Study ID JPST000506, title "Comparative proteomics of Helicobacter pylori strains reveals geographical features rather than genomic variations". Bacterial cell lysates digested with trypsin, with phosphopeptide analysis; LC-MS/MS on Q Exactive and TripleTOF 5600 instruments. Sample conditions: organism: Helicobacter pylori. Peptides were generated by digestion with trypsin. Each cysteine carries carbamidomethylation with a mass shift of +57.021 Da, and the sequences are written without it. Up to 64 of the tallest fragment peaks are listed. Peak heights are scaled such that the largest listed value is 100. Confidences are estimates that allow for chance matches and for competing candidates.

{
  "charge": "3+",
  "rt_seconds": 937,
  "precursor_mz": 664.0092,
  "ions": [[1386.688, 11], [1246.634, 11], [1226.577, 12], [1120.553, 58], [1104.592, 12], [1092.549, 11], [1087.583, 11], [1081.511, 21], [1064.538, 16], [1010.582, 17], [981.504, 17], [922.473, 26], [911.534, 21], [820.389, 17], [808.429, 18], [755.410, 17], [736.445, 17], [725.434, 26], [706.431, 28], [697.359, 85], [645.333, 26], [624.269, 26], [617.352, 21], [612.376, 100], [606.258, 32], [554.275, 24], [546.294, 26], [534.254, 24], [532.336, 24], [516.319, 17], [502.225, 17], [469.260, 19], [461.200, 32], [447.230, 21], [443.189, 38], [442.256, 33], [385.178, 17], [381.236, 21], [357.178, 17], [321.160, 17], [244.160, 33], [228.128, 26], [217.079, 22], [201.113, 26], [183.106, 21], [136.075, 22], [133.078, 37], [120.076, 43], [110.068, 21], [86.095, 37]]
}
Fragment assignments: y2 (244.16) | y4 (442.26) | y6 (612.38) | y7 (725.43) | y9 (911.53) | y10 (1010.58) | b4 (461.20) | b5 (624.27) | b4-H2O (443.19) | b5-H2O (606.26) | LNE internal (357.18) | imm. L/I (86.10) | imm. Y (136.08)
Putative peptide: (pyro)-QTFTYLNEVDAIGLPTPK
Chance of being right: 0.90
PTMs: cyclisation to pyroglutamate on the N-terminus | Chemical formula: C92H140N20O29 | Backbone bonds with an ion: 8 of 17 | Taxon: Helicobacter pylori | Residues whose order the peaks leave open: Q1-T4, L6-E8, D10-A11, G13-L14, P15-T16, P17-K18